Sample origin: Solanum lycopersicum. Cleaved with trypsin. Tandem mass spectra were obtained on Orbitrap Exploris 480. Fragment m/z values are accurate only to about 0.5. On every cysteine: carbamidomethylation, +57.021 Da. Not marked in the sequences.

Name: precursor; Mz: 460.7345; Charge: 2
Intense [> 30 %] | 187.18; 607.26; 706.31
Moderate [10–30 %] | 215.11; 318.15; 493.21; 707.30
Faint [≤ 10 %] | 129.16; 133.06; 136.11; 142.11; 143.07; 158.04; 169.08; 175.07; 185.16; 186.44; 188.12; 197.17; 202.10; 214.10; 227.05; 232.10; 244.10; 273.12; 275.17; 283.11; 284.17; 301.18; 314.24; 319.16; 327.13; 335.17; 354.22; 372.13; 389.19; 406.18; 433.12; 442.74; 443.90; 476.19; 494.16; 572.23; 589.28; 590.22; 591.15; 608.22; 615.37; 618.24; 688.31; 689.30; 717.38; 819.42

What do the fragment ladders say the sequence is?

With a charge of 2+, the precursor at m/z 460.7345 amounts to 919.454 Da as a neutral molecule.

y ladder from the C-terminus, baseline water + proton = 19.018:
y1 175.07: +156.05 = R
y2 335.17: +160.10 = C(+57.02)
y3 406.18: +71.01 = A
y4 493.21: +87.03 = S
y5 607.26: +114.05 = N
y6 706.31: +99.05 = V
y7 819.42: +113.11 = L/I
From the end of the y ladder to the whole peptide (MH+): 101.04 = T

For the matched peptide, TIVNSACR, the calculated mass is 919.455 Da. The masses do not tell L from I, so that choice is not read from the ladders.

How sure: 0.99
Fragment ions:
* 175.07 = y1
* 187.18 = a2
* 197.17 = b2-H2O
* 215.11 = b2
* 318.15 = y2-NH3
* 335.17 = y2
* 389.19 = y3-NH3
* 406.18 = y3
* 476.19 = y4-NH3
* 493.21 = y4
* 494.16 = y4 iso1
* 590.22 = y5-NH3
* 591.15 = y5-NH3 iso1
* 607.26 = y5
* 608.22 = y5 iso1
* 688.31 = y6-H2O
* 689.30 = y6-NH3
* 706.31 = y6
* 707.30 = y6 iso1
* 819.42 = y7